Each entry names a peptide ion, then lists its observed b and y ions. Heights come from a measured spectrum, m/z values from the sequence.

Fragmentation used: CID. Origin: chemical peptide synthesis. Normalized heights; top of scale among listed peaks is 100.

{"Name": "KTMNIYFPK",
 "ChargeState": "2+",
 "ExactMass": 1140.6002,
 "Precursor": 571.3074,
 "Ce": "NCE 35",
 "peakList": {"230.150": [3, "b(2)"],"244.166": [45, "y(2)"],"391.234": [22, "y(3)"],"475.233": [2, "b(4)"],"498.255": [2, "b(8)^2"],"507.260": [2, "y(8)^2"],"554.297": [43, "y(4)"],"588.317": [7, "b(5)"],"667.381": [10, "y(5)"],"751.381": [14, "b(6)"],"781.424": [19, "y(6)"],"898.449": [61, "b(7)"],"912.465": [47, "y(7)"],"995.502": [15, "b(8)"],"1013.512": [100, "y(8)"]}}

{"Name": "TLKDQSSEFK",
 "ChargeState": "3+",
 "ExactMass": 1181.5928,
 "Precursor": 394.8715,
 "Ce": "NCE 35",
 "peakList": {"215.139": [12, "b(2)"],"255.632": [1, "y(4)^2"],"294.181": [19, "y(2)"],"299.148": [2, "y(5)^2"],"337.179": [3, "b(6)^2"],"363.177": [2, "y(6)^2"],"380.695": [1, "b(7)^2"],"423.224": [3, "y(3)"],"445.217": [5, "b(8)^2"],"458.261": [2, "b(4)"],"484.738": [100, "y(8)^2"],"510.256": [12, "y(4)"],"541.280": [16, "y(9)^2"],"586.320": [2, "b(5)"],"597.288": [5, "y(5)"],"840.373": [1, "y(7)"]}}

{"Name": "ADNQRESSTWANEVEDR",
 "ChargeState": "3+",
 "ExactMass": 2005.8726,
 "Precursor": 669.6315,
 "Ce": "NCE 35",
 "peakList": {"290.146": [13, "y(2)"],"324.153": [1, "y(5)^2"],"357.662": [3, "b(6)^2"],"381.175": [8, "y(6)^2"],"401.178": [4, "b(7)^2"],"416.693": [5, "y(7)^2"],"419.188": [41, "y(3)"],"429.173": [3, "b(4)"],"444.694": [8, "b(8)^2"],"495.218": [14, "b(9)^2"],"509.733": [27, "y(8)^2"],"518.257": [57, "y(4)"],"560.257": [19, "y(9)^2"],"585.274": [8, "b(5)"],"588.257": [62, "b(10)^2"],"603.773": [10, "y(10)^2"],"623.776": [97, "b(11)^2"],"647.299": [52, "y(5)"],"680.797": [5, "b(12)^2"],"711.810": [8, "y(12)^2"],"714.317": [11, "b(6)"],"745.319": [85, "b(13)^2"],"761.342": [100, "y(6)"],"789.861": [6, "y(13)^2"],"794.853": [24, "b(14)^2"],"801.349": [15, "b(7)"],"832.380": [73, "y(7)"],"853.890": [14, "y(14)^2"],"859.374": [19, "b(15)^2"],"888.381": [10, "b(8)"],"910.912": [11, "y(15)^2"],"968.425": [4, "y(16)^2"],"989.428": [19, "b(9)"],"1018.459": [14, "y(8)"],"1119.506": [4, "y(9)"],"1175.508": [6, "b(10)"],"1246.545": [5, "b(11)"]}}

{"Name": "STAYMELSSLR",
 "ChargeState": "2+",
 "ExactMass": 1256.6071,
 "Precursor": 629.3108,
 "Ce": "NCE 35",
 "peakList": {"260.124": [7, "b(3)"],"288.203": [20, "y(2)"],"375.235": [80, "y(3)"],"423.187": [20, "b(4)"],"462.267": [87, "y(4)"],"499.752": [13, "y(8)^2"],"535.271": [33, "y(9)^2"],"554.228": [60, "b(5)"],"575.351": [53, "y(5)"],"585.795": [27, "y(10)^2"],"683.271": [20, "b(6)"],"704.394": [80, "y(6)"],"796.355": [40, "b(7)"],"835.434": [100, "y(7)"],"883.387": [33, "b(8)"],"970.419": [7, "b(9)"],"998.498": [53, "y(8)"],"1069.535": [40, "y(9)"]}}

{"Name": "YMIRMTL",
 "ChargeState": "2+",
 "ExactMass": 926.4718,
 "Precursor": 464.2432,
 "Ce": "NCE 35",
 "peakList": {"233.150": [6, "y(2)"],"295.111": [30, "b(2)"],"364.190": [2, "y(3)"],"382.712": [2, "y(6)^2"],"398.696": [16, "b(6)^2"],"408.195": [5, "b(3)"],"520.291": [16, "y(4)"],"564.296": [5, "b(4)"],"633.375": [100, "y(5)"],"695.337": [6, "b(5)"],"764.416": [8, "y(6)"],"796.384": [16, "b(6)"]}}

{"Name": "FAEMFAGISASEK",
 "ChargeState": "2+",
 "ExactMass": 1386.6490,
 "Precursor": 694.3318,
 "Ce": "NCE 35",
 "peakList": {"219.113": [10, "b(2)"],"276.155": [3, "y(2)"],"348.155": [25, "b(3)"],"363.187": [20, "y(3)"],"434.225": [30, "y(4)"],"455.237": [1, "y(9)^2"],"479.196": [20, "b(4)"],"520.758": [4, "y(10)^2"],"521.257": [97, "y(5)"],"585.279": [12, "y(11)^2"],"620.798": [8, "y(12)^2"],"626.264": [36, "b(5)"],"634.341": [21, "y(6)"],"754.323": [16, "b(7)"],"762.399": [100, "y(8)"],"867.407": [52, "b(8)"],"909.468": [95, "y(9)"],"954.439": [19, "b(9)"],"1025.476": [8, "b(10)"],"1040.508": [41, "y(10)"],"1112.508": [3, "b(11)"],"1169.551": [27, "y(11)"],"1240.588": [4, "y(12)"],"1241.551": [8, "b(12)"]}}

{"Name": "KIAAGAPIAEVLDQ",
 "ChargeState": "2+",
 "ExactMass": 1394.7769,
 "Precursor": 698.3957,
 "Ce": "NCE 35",
 "peakList": {"242.186": [3, "b(2)"],"262.103": [8, "y(2)"],"313.223": [6, "b(3)"],"375.187": [10, "y(3)"],"384.261": [10, "b(4)"],"441.282": [6, "b(5)"],"461.771": [3, "b(10)^2"],"474.256": [10, "y(4)"],"511.306": [22, "b(11)^2"],"512.319": [64, "b(6)"],"567.848": [21, "b(12)^2"],"603.298": [10, "y(5)"],"609.372": [4, "b(7)"],"625.361": [100, "b(13)^2"],"674.336": [12, "y(6)"],"722.456": [21, "b(8)"],"793.493": [13, "b(9)"],"884.472": [42, "y(8)"],"922.536": [35, "b(10)"],"955.509": [2, "y(9)"],"1012.531": [5, "y(10)"],"1021.604": [43, "b(11)"],"1083.568": [14, "y(11)"],"1134.688": [37, "b(12)"],"1154.605": [11, "y(12)"],"1249.715": [15, "b(13)"]}}